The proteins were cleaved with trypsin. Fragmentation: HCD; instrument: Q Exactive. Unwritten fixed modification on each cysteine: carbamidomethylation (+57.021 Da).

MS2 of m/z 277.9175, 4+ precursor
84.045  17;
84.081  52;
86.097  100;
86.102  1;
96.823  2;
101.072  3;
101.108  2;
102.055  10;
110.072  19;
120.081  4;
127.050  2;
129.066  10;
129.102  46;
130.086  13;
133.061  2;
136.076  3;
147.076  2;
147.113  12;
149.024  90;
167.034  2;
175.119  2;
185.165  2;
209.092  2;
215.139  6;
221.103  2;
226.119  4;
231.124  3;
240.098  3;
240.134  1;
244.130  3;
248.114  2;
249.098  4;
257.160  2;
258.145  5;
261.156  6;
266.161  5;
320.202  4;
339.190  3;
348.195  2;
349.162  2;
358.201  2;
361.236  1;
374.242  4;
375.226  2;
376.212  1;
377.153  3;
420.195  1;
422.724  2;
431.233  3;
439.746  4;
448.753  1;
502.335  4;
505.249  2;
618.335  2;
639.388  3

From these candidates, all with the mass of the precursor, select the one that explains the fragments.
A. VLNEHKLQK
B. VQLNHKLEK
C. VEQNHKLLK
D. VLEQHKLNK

VLEQHKLNK, option D.

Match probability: 99%
Assigned peaks:
immonium L/I	86.097
immonium K-NH3	84.081
y1-H2O	129.102
immonium H	110.072
immonium E-H2O	84.045
y1-NH3	130.086
y1	147.113
immonium E	102.055
y2	261.156
y3	374.242
y4	502.335
y7-H2O^2+	439.746
y5^2+	320.202
immonium Q	101.072
y2-NH3	244.130
y5	639.388
immonium K	101.108
a2	185.165
y7^2+	448.753